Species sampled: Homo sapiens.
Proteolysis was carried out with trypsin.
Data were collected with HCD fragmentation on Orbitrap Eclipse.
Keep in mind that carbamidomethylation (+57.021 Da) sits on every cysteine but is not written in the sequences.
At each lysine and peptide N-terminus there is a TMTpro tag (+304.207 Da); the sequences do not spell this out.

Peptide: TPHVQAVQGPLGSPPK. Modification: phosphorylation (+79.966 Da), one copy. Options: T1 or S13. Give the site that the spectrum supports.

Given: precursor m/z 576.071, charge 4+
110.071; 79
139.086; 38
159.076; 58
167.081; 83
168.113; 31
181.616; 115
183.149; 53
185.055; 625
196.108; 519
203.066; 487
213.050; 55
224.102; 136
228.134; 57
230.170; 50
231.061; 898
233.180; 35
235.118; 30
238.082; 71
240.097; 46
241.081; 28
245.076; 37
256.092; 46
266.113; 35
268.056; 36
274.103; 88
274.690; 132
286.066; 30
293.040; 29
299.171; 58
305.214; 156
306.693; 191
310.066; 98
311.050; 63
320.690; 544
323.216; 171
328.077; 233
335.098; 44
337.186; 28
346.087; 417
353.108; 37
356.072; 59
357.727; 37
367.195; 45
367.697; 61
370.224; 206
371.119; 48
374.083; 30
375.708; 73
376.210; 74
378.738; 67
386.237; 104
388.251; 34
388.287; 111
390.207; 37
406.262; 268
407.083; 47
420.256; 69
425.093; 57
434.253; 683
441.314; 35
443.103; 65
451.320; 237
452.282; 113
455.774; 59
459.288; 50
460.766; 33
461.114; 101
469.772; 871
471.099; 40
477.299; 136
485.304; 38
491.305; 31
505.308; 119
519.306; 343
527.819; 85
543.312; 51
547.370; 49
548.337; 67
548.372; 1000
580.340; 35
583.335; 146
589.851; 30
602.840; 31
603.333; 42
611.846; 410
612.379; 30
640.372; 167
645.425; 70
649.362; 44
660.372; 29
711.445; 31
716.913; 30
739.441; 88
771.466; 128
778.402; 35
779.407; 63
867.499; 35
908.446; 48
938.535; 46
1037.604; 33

Looking at b3^2 at 320.690, b5^2 at 434.253 and b6^2 at 469.772, the match is with S13, not with T1. Modification site S13, peptide TPHVQAVQGPLGS[Phospho]PPK.

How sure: 0.99
Marked peaks: {"imm(H)": 110.071, "VQ internal": 228.134, "PH internal": 235.118, "y2^2": 274.690, "VQA internal": 299.171, "tag ion": 305.214, "b3^2": 320.690, "y3^2": 323.216, "y4-H3PO4^2": 357.727, "b4^2": 370.224, "y5-H3PO4^2": 386.237, "b1": 406.262, "b5^2": 434.253, "y1": 451.320, "b6-H2O^2": 460.766, "b6^2": 469.772, "b2-H2O": 485.304, "y7-H3PO4^2": 491.305, "b7^2": 519.306, "y2": 548.372, "b8^2": 583.335, "b9-H2O^2": 602.840, "b9-NH3^2": 603.333, "b9^2": 611.846, "a3": 612.379, "b3": 640.372, "y3": 645.425, "b10^2": 660.372, "a4": 711.445, "b11^2": 716.913, "b4": 739.441, "y5-H3PO4": 771.466, "b5": 867.499, "b6": 938.535, "b7": 1037.604}